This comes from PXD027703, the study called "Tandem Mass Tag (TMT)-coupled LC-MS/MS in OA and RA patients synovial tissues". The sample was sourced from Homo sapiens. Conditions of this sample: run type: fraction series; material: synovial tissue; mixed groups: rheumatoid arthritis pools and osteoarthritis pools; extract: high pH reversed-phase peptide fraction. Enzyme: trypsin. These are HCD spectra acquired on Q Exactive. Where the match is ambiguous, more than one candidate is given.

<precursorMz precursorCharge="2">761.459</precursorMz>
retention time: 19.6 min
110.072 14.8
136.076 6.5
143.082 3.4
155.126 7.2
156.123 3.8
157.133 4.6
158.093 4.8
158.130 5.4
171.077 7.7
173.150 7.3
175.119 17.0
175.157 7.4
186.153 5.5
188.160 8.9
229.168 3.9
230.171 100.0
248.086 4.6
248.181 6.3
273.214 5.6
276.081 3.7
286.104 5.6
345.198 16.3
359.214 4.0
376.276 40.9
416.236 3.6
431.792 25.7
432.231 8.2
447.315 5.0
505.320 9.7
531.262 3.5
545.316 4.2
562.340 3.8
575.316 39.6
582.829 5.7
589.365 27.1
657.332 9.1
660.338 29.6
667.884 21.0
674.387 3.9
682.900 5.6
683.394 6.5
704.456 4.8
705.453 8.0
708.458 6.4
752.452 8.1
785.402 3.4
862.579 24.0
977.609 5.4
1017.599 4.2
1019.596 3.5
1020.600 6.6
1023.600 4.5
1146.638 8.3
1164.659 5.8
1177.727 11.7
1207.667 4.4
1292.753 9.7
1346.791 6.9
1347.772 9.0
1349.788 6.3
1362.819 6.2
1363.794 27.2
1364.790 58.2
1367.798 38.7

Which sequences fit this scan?
* [TMT6plex]-DSLDK[TMT6plex]EK[TMT6plex] [near certain, 99%]

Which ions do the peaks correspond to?
- intact tag, 230.171
- b1+, 345.198
- y1+, 376.276
- b2+, 432.231
- y2+, 505.320
- b3+, 545.316
- y6++, 589.365
- b4+, 660.338
- precursor-H2O++, 752.452
- y3+, 862.579
- y4+, 977.609
- b5+, 1017.599
- b6+, 1146.638
- y6+, 1177.727

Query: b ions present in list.
b1, b2, b3, b4, b5 and b6.

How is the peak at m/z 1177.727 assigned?
m/z 1177.727, ion y6+, the last 6 residues (SLDKEK), charge 1+.

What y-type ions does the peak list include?
y1, y2, y3, y4 and y6.